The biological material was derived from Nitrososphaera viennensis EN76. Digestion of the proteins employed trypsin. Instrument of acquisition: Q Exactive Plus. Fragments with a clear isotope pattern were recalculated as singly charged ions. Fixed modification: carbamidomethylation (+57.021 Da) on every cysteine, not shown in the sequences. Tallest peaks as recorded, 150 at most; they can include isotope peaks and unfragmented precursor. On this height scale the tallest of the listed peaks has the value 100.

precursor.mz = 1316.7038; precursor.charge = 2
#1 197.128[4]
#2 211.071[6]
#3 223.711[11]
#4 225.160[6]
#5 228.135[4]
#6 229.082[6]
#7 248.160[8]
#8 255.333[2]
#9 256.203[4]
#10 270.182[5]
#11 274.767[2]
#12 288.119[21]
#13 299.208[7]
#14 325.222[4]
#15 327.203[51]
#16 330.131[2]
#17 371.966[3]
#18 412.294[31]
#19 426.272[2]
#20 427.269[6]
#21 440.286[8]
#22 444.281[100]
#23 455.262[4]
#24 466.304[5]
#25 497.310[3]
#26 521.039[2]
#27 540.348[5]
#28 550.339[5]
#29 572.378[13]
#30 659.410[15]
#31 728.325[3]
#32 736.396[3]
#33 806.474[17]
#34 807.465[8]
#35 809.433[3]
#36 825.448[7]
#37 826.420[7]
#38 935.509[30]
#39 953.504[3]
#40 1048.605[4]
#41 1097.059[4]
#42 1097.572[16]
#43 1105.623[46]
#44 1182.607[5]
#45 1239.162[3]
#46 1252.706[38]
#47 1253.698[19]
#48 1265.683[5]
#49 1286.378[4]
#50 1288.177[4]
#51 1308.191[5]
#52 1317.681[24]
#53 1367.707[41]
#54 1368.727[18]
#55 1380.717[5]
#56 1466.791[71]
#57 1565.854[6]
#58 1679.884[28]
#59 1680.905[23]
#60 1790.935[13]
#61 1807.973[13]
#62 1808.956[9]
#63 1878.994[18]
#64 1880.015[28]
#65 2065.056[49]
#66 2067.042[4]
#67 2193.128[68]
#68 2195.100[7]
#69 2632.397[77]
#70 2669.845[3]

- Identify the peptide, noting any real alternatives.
  GVLGIGAGEAQNVVDFGIEFSKPVTK - 0.99

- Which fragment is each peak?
  248.160 is y2 | 444.281 is y4 | 572.378 is y5 | 659.410 is y6 | 806.474 is y7 | 935.509 is y8 | 1048.605 is y9 | 1105.623 is y10 | 1252.706 is y11 | 1367.707 is y12 | 1466.791 is y13 | 1565.854 is y14 | 1679.884 is y15 | 1807.973 is y16 | 1878.994 is y17 | 2065.056 is y19 | 2193.128 is y21 | 1097.059 is y21^2 | 1288.177 is y25^2 | 270.182 is b3 | 327.203 is b4 | 440.286 is b5 | 497.310 is b6 | 825.448 is b10 | 953.504 is b11 | 1265.683 is b14 | 1380.717 is b15 | 426.272 is y4-H2O | 1790.935 is y16-NH3 | 550.339 is b7-H2O | 736.396 is b9-H2O | 299.208 is a4 | 412.294 is a5 | 1308.191 is parent-NH3^2 | 2632.397 is parent | 197.128 is int. PV | 228.135 is int. GIG | 325.222 is int. KPV

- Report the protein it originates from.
  Luciferase-like monooxygenase family protein (NVIE_015060, A0A060HKE5), residues 103 to 128.

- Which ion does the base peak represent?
  The peak at m/z 444.281 is the ion y4, which here means the last 4 residues (PVTK), charge 1+.

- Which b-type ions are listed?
  b3, b4, b5, b6, b10, b11, b14 and b15.